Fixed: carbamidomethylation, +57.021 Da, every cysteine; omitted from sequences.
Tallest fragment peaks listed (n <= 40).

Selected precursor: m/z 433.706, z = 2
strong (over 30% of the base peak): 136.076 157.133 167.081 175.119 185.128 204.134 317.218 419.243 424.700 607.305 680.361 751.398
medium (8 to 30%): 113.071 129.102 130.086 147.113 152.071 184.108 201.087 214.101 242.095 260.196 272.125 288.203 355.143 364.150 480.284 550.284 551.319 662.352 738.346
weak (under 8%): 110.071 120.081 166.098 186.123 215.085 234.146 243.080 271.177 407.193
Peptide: QMGMMLR
Probability: 0.99
Molecular formula: C34H63N11O9S3; Calculated mass: 865.3972 Da; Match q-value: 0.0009; Precursor neutral mass: 865.397 Da
Labelled peaks: 175.119 -> y1, 242.095 -> b2-H2O, 243.080 -> b2-NH3, 271.177 -> y2-NH3, 288.203 -> y2, 419.243 -> y3, 424.700 -> p-H2O++, 550.284 -> y4, 607.305 -> y5, 738.346 -> y6

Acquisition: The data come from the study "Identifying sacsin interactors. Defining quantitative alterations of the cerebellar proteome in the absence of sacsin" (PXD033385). The study covers Homo sapiens and Mus musculus. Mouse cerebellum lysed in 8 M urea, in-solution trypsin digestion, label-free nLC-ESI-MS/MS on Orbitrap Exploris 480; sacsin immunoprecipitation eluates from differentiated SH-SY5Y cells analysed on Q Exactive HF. Sample conditions: strain: C57BL/6; material: cerebellum; genotype: wild type; extract: whole tissue lysate (8 M urea); method: Orbitrap Exploris 480. The digesting enzyme was trypsin. Ions fragmented via HCD.